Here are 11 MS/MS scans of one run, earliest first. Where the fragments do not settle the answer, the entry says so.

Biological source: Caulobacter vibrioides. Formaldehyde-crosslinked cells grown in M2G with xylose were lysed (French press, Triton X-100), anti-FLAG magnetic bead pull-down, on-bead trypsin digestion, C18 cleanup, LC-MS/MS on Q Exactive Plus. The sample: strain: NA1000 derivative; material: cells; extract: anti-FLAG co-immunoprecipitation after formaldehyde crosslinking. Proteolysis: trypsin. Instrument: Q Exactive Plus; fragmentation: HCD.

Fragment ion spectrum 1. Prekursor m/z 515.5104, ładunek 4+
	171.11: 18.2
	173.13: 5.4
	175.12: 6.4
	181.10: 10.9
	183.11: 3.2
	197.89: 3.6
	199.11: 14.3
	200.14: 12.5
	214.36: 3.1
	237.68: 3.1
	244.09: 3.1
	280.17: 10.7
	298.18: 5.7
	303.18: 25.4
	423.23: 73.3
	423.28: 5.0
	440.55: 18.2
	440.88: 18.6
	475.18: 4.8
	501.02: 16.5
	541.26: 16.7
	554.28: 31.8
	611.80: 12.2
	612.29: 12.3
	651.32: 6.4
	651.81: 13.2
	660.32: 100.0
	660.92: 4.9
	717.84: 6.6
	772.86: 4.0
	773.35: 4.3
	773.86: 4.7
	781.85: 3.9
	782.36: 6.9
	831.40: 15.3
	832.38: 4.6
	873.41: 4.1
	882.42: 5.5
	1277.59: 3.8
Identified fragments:
* 175.12 = y1+
* 303.18 = y2+
* 423.23 = y6++
* 554.28 = y8++
* 611.80 = y9++
* 660.32 = y10++
* 440.55 = y10+++
* 717.84 = y11++
* 781.85 = y12++
* 831.40 = y13++
* 200.14 = b2+
* 651.32 = y10-H2O++
* 651.81 = y10-NH3++
* 772.86 = y12-H2O++
* 773.35 = y12-NH3++
* 873.41 = y14-NH3++
* 183.11 = b2-NH3+
* 280.17 = b3-NH3+
* 171.11 = internal-PT-CO
* 181.10 = internal-PT-H2O
* 199.11 = internal-PT
* 244.09 = internal-QD
* 298.18 = internal-PTV
* 475.18 = internal-DPDF
* 541.26 = internal-PTVQD
* 440.88 = y10+++ isotope
* 612.29 = y9++ isotope
* 782.36 = y12++ isotope
ID: AKPTVQDPDFDKREEQR - 99%
PTMs: none | Organism: Caulobacter vibrioides

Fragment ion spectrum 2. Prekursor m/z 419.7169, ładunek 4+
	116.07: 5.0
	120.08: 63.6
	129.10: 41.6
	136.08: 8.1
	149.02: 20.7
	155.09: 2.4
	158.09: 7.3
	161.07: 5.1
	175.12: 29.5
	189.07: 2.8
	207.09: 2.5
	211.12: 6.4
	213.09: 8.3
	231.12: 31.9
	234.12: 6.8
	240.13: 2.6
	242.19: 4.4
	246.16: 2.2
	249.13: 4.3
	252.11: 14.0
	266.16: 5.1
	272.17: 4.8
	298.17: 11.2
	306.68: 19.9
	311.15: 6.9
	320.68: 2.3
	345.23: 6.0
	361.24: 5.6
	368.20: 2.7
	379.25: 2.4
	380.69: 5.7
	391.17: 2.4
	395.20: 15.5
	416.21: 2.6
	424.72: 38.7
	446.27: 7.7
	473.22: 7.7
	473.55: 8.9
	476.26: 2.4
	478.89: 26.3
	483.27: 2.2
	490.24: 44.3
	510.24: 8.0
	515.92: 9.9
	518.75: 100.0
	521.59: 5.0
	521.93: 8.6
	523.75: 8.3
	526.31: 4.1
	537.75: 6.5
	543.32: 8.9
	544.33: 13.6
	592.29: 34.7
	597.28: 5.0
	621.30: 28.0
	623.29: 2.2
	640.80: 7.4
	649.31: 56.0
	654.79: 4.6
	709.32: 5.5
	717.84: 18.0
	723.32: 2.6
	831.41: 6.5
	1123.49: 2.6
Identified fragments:
* 175.12 = y1+
* 395.20 = y3+
* 621.30 = y5+
* 311.15 = y5++
* 424.72 = y7++
* 490.24 = y8++
* 518.75 = y9++
* 592.29 = y10++
* 649.31 = y11++
* 717.84 = y12++
* 478.89 = y12+++
* 521.59 = y13+++
* 242.19 = b2+
* 379.25 = b3+
* 320.68 = b5++
* 158.09 = y1-NH3+
* 380.69 = y6-NH3++
* 831.41 = y7-NH3+
* 416.21 = y7-NH3++
* 510.24 = y9-NH3++
* 640.80 = y11-NH3++
* 709.32 = y12-NH3++
* 361.24 = b3-H2O+
* 476.26 = b4-NH3+
* 161.07 = internal-GM-CO
* 189.07 = internal-GM
* 252.11 = internal-HN
* 266.16 = internal-KH
* 120.08 = Imm-F
* 136.08 = Imm-Y
* 521.93 = y13+++ isotope
ID: LKHNFGMARPEGYR - 99%
PTMs: none | Organism: Caulobacter vibrioides

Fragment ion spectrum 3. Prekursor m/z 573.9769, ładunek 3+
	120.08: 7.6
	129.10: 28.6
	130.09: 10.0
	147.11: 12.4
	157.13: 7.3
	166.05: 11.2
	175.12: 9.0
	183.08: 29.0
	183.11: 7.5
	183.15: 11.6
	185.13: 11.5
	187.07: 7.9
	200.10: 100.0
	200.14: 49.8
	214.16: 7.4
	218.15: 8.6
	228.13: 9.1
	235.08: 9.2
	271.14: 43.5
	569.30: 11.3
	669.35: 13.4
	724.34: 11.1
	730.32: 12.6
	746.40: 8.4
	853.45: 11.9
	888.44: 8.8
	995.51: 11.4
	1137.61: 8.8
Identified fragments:
* 147.11 = y1+
* 218.15 = y2+
* 853.45 = y8+
* 1137.61 = y12+
* 569.30 = y12++
* 200.10 = b2+
* 271.14 = b3+
* 129.10 = y1-H2O+
* 130.09 = y1-NH3+
* 200.14 = y2-H2O+
* 183.08 = b2-NH3+
* 157.13 = internal-AI-CO
* 185.13 = internal-AI
ID: AQAIAQAAAAHAAVEQAK - 90%
PTMs: none | Organism: Caulobacter vibrioides

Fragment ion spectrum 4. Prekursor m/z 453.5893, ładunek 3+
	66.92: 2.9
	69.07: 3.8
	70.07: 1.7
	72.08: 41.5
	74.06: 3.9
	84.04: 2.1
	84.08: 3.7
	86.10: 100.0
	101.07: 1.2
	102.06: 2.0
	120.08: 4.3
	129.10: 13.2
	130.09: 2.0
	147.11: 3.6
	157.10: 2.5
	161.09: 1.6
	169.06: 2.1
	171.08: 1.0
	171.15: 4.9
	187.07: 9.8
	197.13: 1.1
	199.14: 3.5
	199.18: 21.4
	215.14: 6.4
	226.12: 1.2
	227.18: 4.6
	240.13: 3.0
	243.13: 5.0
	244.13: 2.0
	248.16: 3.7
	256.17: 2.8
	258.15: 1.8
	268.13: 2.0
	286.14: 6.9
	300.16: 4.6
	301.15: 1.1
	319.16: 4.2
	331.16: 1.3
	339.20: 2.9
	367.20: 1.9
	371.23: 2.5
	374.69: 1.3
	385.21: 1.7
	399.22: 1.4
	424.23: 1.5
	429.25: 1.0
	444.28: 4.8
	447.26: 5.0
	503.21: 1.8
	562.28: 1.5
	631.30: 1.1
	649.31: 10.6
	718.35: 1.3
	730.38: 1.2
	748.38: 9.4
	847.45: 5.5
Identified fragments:
* 147.11 = y1+
* 74.06 = y1++
* 319.16 = y3+
* 447.26 = y4+
* 562.28 = y5+
* 649.31 = y6+
* 748.38 = y7+
* 374.69 = y7++
* 847.45 = y8+
* 424.23 = y8++
* 227.18 = b2+
* 129.10 = y1-H2O+
* 130.09 = y1-NH3+
* 244.13 = y2-H2O+
* 301.15 = y3-H2O+
* 429.25 = y4-H2O+
* 631.30 = y6-H2O+
* 730.38 = y7-H2O+
* 199.18 = a2+
* 157.10 = internal-GV
* 169.06 = internal-EG-H2O
* 171.15 = internal-VV-CO
* 187.07 = internal-EG
* 199.14 = internal-VV
* 215.14 = internal-LE-CO
* 243.13 = internal-LE
* 256.17 = internal-GVV
* 268.13 = internal-EGV-H2O
* 286.14 = internal-EGV
* 300.16 = internal-LEG
* 331.16 = internal-SDK
* 385.21 = internal-EGVV
* 399.22 = internal-LEGV
* 72.08 = Imm-V
* 84.04 = Imm-E-H2O
* 84.08 = Imm-K-NH3
* 86.10 = Imm-L/I
* 102.06 = Imm-E
ID: ILEGVVVSDKGDK - 99%
PTMs: none | Organism: Caulobacter vibrioides

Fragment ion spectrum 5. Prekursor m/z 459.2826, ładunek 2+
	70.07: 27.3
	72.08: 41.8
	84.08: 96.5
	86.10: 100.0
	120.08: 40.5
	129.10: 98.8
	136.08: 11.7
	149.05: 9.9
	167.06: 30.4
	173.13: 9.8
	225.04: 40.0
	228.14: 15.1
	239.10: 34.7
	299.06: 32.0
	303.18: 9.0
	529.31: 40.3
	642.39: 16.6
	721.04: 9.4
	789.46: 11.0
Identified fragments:
* 529.31 = y5+
* 642.39 = y6+
* 789.46 = y7+
* 70.07 = Imm-P
* 84.08 = Imm-K-NH3
* 86.10 = Imm-L/I
* 120.08 = Imm-F
ID: KFLPSIGR - 90%
PTMs: none | Organism: Caulobacter vibrioides

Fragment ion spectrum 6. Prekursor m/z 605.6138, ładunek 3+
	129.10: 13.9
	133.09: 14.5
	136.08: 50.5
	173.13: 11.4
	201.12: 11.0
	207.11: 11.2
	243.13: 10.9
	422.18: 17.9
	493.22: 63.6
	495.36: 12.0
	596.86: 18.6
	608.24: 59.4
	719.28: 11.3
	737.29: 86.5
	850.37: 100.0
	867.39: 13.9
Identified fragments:
* 422.18 = y3+
* 493.22 = y4+
* 608.24 = y5+
* 737.29 = y6+
* 850.37 = y7+
* 201.12 = b2+
* 719.28 = y6-H2O+
* 173.13 = a2+
* 243.13 = internal-LE
* 136.08 = Imm-Y
ID: ISYATSNEVLEDAC[Carbamidomethyl]SR - 90%
PTMs: carbamidomethylation on C14 | Organism: Caulobacter vibrioides

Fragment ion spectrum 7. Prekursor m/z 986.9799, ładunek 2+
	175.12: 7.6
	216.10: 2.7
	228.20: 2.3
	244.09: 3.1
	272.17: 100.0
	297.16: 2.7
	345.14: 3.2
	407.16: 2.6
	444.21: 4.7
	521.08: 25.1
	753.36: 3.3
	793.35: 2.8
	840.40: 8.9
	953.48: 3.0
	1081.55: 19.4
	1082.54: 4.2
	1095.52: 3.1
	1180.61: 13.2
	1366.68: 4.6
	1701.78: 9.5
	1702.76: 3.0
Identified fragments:
* 175.12 = y1+
* 272.17 = y2+
* 753.36 = y7+
* 840.40 = y8+
* 953.48 = y9+
* 1081.55 = y11+
* 1180.61 = y12+
* 1366.68 = y13+
* 444.21 = b4+
* 793.35 = b6+
* 1701.78 = b16+
* 297.16 = b3-H2O+
* 216.10 = internal-TN
* 244.09 = internal-NE
* 345.14 = internal-TNE
* 407.16 = internal-NEY
ID: VTNEYWVGALSGAHTDPR - 99%
PTMs: none | Organism: Caulobacter vibrioides

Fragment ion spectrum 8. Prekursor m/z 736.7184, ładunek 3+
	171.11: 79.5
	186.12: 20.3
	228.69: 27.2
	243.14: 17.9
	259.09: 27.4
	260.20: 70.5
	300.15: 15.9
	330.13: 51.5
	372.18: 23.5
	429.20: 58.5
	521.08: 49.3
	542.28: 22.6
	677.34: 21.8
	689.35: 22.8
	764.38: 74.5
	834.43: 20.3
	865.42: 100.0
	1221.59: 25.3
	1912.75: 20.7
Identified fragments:
* 260.20 = y2+
* 677.34 = y7+
* 764.38 = y8+
* 865.42 = y9+
* 1221.59 = y12+
* 171.11 = b2+
* 300.15 = b3+
* 429.20 = b4+
* 542.28 = b5+
* 186.12 = internal-GK
* 243.14 = internal-EI
* 259.09 = internal-EE
* 330.13 = internal-AEE
* 372.18 = internal-EEI
ID: VAEEIIFGKENITSGASSDIK - 90%
PTMs: none | Organism: Caulobacter vibrioides

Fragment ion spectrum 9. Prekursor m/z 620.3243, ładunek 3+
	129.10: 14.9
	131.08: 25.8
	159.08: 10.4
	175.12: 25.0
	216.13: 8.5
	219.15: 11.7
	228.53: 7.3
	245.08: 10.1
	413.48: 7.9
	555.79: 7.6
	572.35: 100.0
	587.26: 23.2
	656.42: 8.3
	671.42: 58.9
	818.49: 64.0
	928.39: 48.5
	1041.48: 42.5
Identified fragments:
* 175.12 = y1+
* 572.35 = y5+
* 671.42 = y6+
* 818.49 = y7+
* 587.26 = b5+
* 928.39 = b8+
* 1041.48 = b9+
* 216.13 = a2+
* 245.08 = internal-DE
ID: DKIDDPDEIFVGQVIR - 90%
PTMs: none | Organism: Caulobacter vibrioides

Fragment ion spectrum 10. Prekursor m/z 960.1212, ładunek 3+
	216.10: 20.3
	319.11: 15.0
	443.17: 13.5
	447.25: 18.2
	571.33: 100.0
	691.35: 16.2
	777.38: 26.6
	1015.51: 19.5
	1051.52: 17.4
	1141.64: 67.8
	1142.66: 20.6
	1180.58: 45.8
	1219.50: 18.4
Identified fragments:
* 1141.64 = y9+
* 571.33 = y9++
* 1180.58 = y21++
* 216.10 = b2+
ID: NTTSDPYAGATAEEVDDPRVWSEVIR - 60%; alternatively something unlisted - 40%

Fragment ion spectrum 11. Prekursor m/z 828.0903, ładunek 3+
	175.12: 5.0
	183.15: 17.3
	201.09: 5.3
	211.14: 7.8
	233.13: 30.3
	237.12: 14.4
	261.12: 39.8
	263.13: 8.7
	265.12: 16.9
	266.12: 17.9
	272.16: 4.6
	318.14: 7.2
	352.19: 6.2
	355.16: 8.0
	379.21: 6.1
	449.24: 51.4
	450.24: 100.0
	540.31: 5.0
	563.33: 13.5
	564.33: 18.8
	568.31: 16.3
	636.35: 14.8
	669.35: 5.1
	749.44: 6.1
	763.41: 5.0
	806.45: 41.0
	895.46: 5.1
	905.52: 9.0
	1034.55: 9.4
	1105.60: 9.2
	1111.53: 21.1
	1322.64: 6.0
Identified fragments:
* 175.12 = y1+
* 636.35 = y5+
* 749.44 = y6+
* 806.45 = y7+
* 905.52 = y8+
* 1034.55 = y9+
* 1105.60 = y10+
* 568.31 = b7+
* 355.16 = internal-PAAD
ID: GALPTGAPAEPAADSAAEVGLYNALR - 90%
PTMs: none | Organism: Caulobacter vibrioides